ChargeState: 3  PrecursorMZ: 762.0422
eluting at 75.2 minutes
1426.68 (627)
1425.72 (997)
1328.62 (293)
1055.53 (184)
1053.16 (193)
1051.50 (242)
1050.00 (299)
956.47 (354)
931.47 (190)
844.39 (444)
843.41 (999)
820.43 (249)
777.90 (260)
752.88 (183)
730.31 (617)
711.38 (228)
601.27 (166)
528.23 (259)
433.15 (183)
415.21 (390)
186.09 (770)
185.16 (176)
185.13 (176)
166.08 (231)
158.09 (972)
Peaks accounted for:
ion	m/z
a2	158.09
b2	186.09
y3	415.21
SDET internal	433.15
y5	601.27
y6	730.31
b15++	777.90
y7	843.41
b9	956.47
y19++	1050.00
b13	1328.62
y13	1425.72
Candidates: {"NASDETLKPGTDVIIEADHMK": "90%"}
Modified residues: none
Formula: C96H158N26O36S
Calculated monoisotopic mass: 2283.1053 Da
Mass error: -0.2 ppm
Matched intensity: 65%
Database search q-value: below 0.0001
Protein: DUF1541 domain-containing protein (BATR1942_16685, A0ABN3ZDQ4)
Protein's organism: Bacillus atrophaeus
Observed mass: 2283.105 Da

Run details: The sample analysed here came from Bacillus atrophaeus ATCC 9372. Experimental condition: strain: ATCC 9372; material: spores; extract: SDS-PAGE single band, trypsin digest. Protease used: trypsin. Mass spectrometer used: Q Exactive HF.